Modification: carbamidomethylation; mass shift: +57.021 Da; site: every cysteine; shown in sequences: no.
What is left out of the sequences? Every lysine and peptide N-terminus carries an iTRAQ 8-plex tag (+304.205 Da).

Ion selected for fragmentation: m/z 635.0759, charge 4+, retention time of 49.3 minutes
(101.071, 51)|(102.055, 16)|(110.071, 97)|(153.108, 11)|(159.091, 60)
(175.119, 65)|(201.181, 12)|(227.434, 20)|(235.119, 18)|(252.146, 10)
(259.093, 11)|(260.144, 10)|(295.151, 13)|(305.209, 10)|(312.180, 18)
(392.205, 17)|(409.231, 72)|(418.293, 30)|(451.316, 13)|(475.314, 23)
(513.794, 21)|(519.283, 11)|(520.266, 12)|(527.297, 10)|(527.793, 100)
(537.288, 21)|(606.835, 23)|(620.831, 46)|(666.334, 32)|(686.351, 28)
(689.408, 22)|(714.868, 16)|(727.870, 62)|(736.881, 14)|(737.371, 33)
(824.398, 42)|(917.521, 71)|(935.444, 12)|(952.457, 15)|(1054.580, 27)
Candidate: LGVDLDHWMTIQSAEQPHR (prob. 99%)
Formula: C104[13C]7H173N32[15N]O33S
Calculated monoisotopic mass: 2536.2799 Da
Mass error: -2.1 ppm
Matched intensity: 85%
Cleavages seen: 16 of 18
Measured neutral mass: 2536.274 Da
Stretches of unproven order: V3-D4, L5-D6
Fragment assignments: 101.07 is imm(Q), 102.06 is imm(E), 110.07 is imm(H), 159.09 is imm(W), 175.12 is y1, 235.12 is internal PH, 295.15 is y2-NH3, 312.18 is y2, 392.21 is y3-NH3, 409.23 is y3, 418.29 is b1, 475.31 is b2, 520.27 is y4-NH3, 527.79 is b7++, 537.29 is y4, 620.83 is b8++, 666.33 is y5, 686.35 is b9++, 689.41 is b4, 727.87 is b10-H2O++, 736.88 is b10++, 737.37 is y6, 824.40 is y7, 917.52 is b6, 935.44 is y8-NH3, 952.46 is y8, 1054.58 is b7

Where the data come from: In terms of species, the sample is from Capra hircus. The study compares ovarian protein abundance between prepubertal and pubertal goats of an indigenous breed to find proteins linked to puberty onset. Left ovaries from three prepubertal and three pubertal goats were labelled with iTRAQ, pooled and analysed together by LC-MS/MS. Proteolysis: trypsin. The instrument was Q Exactive HF.